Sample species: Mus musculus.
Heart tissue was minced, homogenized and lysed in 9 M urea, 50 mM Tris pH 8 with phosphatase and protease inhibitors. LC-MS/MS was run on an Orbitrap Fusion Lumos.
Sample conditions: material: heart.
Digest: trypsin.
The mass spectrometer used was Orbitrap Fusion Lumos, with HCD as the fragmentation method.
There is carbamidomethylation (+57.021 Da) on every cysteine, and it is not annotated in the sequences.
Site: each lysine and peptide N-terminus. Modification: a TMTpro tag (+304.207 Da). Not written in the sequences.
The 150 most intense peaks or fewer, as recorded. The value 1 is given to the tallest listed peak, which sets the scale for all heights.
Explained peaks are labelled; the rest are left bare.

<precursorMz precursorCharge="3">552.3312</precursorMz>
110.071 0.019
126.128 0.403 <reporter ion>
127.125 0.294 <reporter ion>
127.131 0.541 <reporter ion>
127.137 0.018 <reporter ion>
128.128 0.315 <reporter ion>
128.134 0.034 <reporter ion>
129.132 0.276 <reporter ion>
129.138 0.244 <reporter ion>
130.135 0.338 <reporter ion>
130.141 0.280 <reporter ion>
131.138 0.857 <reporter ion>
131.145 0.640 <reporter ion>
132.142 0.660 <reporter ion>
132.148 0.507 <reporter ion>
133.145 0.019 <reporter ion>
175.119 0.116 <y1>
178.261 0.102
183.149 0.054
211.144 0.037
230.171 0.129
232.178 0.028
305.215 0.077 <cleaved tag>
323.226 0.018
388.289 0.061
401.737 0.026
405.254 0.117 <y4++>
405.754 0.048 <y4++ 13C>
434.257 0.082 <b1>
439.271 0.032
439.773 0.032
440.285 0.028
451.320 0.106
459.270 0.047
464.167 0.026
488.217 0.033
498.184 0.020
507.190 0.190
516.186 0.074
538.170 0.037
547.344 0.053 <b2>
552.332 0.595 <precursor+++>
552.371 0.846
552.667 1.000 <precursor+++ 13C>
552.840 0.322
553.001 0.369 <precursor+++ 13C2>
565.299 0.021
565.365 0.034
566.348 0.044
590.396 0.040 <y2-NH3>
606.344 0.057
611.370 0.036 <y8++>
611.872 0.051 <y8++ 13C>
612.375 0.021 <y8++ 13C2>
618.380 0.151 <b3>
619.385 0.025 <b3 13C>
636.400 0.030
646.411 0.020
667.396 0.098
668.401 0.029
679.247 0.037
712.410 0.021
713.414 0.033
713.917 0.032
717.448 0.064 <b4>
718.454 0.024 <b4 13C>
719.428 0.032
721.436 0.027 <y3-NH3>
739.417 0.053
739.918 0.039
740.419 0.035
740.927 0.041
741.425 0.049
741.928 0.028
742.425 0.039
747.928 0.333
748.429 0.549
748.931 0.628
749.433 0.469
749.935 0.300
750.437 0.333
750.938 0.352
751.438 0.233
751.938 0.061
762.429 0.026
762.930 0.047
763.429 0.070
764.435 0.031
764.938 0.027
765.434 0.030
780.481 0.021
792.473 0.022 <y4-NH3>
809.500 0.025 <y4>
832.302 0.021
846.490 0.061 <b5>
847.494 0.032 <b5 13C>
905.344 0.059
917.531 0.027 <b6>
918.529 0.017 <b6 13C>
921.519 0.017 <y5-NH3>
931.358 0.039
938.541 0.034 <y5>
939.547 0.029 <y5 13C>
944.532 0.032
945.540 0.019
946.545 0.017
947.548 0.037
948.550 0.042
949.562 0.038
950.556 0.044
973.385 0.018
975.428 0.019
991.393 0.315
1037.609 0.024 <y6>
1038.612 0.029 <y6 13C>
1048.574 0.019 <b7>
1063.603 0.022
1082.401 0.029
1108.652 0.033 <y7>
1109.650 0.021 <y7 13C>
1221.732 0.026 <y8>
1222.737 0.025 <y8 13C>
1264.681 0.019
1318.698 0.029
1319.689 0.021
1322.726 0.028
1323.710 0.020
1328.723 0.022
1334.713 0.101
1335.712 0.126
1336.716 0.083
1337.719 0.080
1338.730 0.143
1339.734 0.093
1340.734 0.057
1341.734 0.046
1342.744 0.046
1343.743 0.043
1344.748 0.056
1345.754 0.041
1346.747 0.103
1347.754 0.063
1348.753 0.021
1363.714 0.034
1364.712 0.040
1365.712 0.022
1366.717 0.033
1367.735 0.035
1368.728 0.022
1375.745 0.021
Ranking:
1. ELAVEAMKR (prob. 99%)
Mods: only the fixed ones
Elemental formula: C60[13C]14H129N15[15N]4O20S
Precursor mass error: -0.9 ppm
Explained intensity: 50%
Bond coverage: 8 of 8
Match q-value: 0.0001
From protein: Filamin-binding LIM protein 1 (Fblim1, Q71FD7)
Residues: 196-204
Organism: Mus musculus
Precursor neutral mass: 1653.972 Da